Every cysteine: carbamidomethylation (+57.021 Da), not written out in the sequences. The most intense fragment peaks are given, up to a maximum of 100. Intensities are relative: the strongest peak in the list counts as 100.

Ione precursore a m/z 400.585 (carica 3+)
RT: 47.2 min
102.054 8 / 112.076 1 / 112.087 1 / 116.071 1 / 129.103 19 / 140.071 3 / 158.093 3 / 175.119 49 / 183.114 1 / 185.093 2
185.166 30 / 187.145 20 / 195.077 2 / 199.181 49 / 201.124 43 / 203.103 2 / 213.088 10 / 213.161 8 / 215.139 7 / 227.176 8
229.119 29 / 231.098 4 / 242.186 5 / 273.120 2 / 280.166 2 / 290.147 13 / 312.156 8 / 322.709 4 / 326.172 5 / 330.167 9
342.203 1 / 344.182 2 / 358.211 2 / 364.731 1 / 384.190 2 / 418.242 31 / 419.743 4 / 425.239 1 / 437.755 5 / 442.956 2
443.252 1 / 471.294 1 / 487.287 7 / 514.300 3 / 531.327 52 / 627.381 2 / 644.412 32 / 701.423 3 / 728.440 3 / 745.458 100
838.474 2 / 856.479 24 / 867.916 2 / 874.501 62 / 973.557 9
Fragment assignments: 175.119: y(1), 290.147: y(2), 418.242: y(3), 531.327: y(4), 644.412: y(5), 322.709: y(5)^2, 745.458: y(6), 874.501: y(7), 437.755: y(7)^2, 487.287: y(8)^2, 227.176: b(2), 158.093: y(1)-NH3, 273.120: y(2)-NH3, 514.300: y(4)-NH3, 627.381: y(5)-NH3, 199.181: a(2), 185.166: internal IV-CO, 187.145: internal TL-CO, 201.124: internal VE-CO, 203.103: internal ET-CO, 213.088: internal ET-H2O, 213.161: internal IV, 215.139: internal TL, 229.119: internal VE, 231.098: internal ET, 242.186: internal LK, 312.156: internal VET-H2O, 326.172: internal ETL-H2O, 330.167: internal VET, 342.203: internal IVE, 344.182: internal ETL, 443.252: internal IVET, 102.054: imm. E, 112.087: imm. R-NH3
Best match: IIVETLLKDR (prob. 99%)
Mods: none; Explained intensity: 87%; Cleavages seen: 8 of 9; Protein match: Trigger factor (tig, A0AAE6M8H5); Residues: 375-384; Residues whose order the peaks leave open: none

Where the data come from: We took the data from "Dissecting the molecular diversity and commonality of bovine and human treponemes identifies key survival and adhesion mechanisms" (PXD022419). Recorded for this sample: material: cell pellet. Enzyme: trypsin. The mass spectrometer used for acquisition was Q Exactive.